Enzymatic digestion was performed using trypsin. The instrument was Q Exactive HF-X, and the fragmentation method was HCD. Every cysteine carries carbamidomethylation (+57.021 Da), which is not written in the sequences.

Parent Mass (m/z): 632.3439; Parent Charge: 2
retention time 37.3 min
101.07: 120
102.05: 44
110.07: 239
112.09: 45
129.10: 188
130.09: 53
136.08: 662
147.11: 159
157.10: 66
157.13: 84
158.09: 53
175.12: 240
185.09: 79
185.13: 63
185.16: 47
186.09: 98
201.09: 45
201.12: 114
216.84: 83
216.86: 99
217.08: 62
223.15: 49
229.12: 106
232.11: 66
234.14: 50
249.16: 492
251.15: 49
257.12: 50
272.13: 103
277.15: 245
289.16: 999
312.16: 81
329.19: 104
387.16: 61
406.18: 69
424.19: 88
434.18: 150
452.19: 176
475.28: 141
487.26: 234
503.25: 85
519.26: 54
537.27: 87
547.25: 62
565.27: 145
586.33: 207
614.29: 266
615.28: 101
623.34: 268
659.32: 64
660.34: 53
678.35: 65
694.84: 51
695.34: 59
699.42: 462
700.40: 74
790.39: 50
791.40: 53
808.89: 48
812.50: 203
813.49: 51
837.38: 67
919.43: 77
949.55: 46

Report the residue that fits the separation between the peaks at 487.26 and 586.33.
They sit 99.07 apart, and that matches valine (V) (residue mass 99.07).

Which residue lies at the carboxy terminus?
The residue is arginine (R).

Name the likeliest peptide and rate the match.
EGQHIIVGTPGR - secure, 99%

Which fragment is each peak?
175.12 y1+, 329.19 y3+, 487.26 y5+, 586.33 y6+, 699.42 y7+, 812.50 y8+, 949.55 y9+, 475.28 y9++, 452.19 b4+, 565.27 b5+, 158.09 y1-NH3+, 312.16 y3-NH3+, 434.18 b4-H2O+, 660.34 b6-H2O+, 102.05 a1+, 623.34 precursor-H2O++, 101.07 Imm-Q, 110.07 Imm-H, 112.09 Imm-R-NH3

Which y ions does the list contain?
y1, y3, y5, y6, y7, y8 and y9.

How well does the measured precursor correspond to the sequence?
Compared with the calculated m/z (632.3438), the error amounts to +0.1 ppm.